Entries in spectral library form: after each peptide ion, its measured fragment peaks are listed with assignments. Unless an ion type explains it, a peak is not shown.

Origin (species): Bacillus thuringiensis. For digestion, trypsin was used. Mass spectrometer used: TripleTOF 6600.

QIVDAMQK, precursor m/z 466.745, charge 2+
129.1022=22 "y(1)-18"
147.1142=22 "y(1)"
214.1575=24 "a(2)"
242.1521=11 "b(2)"
286.1404=9 "internal-VDA"
406.2116=13 "y(3)"
457.7435=100 "precursor-18^2"
477.2521=22 "y(4)"
592.2780=69 "y(5)"
658.3196=11 "b(6)"
691.3427=60 "y(6)"
804.4309=11 "y(7)"
Probability: 99%

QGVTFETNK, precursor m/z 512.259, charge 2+
120.0821=12 "imm F"
129.1013=31 "y(1)-18"
130.0886=16 "y(1)-17"
147.1115=12 "y(1)"
186.0896=10 "b(2)"
261.1554=14 "y(2)"
268.1309=16 "b(3)-17"
285.1554=15 "b(3)"
362.1990=28 "y(3)"
473.2292=12 "y(4)-18"
474.2137=10 "y(4)-17"
491.2411=22 "y(4)"
503.7534=100 "precursor-17^2"
516.2430=25 "b(5)-17"
638.3132=20 "y(5)"
722.3391=11 "y(6)-17"
739.3649=12 "y(6)"
Probability: 99%

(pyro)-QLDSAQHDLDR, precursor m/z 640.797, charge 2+
110.0717=3 "imm H"
175.1180=7 "y(1)"
225.1214=3 "b(2)"
290.1481=4 "y(2)"
340.1547=4 "b(3)"
403.2301=8 "y(3)"
409.1752=9 "b(4)-18"
427.1784=6 "b(4)"
462.7141=2 "y(8)-17^2"
480.2069=9 "b(5)-18"
498.2287=3 "b(5)"
518.2575=13 "y(4)"
655.3182=24 "y(5)"
735.3398=2 "a(7)"
763.3370=3 "b(7)"
765.3621=2 "y(6)-18"
766.3562=4 "y(6)-17"
783.3777=12 "y(6)"
854.4141=5 "y(7)"
878.3691=5 "b(8)"
941.4394=5 "y(8)"
991.4527=4 "b(9)"
1106.4784=10 "b(10)"
1280.5909=100 "precursor"
Probability: 99%

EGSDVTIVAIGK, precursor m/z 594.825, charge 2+
129.1028=42 "y(1)-18"
147.1113=28 "y(1)"
187.0724=11 "b(2)"
204.1344=20 "y(2)"
317.2187=28 "y(3)"
371.1206=31 "b(4)-18"
371.2305=25 "y(4)-17"
385.2430=10 "internal-TIVA"
388.2566=22 "y(4)"
389.1278=12 "b(4)"
487.3249=33 "y(5)"
571.2344=17 "b(6)-18"
600.4037=24 "y(6)"
701.4490=100 "y(7)"
800.5203=14 "y(8)"
801.4111=17 "b(8)"
915.5547=17 "y(9)"
1002.5769=13 "y(10)"
Probability: 99%